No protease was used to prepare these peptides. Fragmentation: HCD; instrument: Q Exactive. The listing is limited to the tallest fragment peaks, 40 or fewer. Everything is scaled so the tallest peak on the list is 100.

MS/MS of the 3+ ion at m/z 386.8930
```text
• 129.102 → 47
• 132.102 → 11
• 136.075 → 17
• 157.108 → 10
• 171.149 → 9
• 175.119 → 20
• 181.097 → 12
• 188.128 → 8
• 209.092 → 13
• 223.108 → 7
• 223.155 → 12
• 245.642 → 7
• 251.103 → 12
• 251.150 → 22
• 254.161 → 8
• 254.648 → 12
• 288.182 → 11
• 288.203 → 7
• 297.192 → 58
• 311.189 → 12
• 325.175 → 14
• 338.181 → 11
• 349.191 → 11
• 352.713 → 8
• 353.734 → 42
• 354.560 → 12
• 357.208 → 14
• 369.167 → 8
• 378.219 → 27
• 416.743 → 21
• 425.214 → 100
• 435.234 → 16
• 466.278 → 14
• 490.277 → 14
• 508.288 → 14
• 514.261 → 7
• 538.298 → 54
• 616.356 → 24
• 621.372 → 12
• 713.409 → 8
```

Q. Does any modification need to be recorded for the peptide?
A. No reportable modification.

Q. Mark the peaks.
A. y1 +R 175.119; y2 +Y 338.181; y3 +S 425.214; y4 +I 538.298; b2 +HL 251.150; b4 +KE 508.288; b4 2+ 254.648; b5 +I 621.372; b5 2+ 311.189; y1-H2O 157.108; b4-H2O 490.277; b4-H2O 2+ 245.642; a2 223.155; int SY-CO 223.108; int SY 251.103; imm(Y) 136.075

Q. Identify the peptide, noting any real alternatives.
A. {"HLKEIISYR": "99%"}

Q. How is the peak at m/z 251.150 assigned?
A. The ion observed at m/z 251.150 is b2. It represents the first 2 residues (HL), charge 1+.

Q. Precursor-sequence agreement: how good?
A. The m/z calculates to 386.8925, so the error is +1.3 ppm.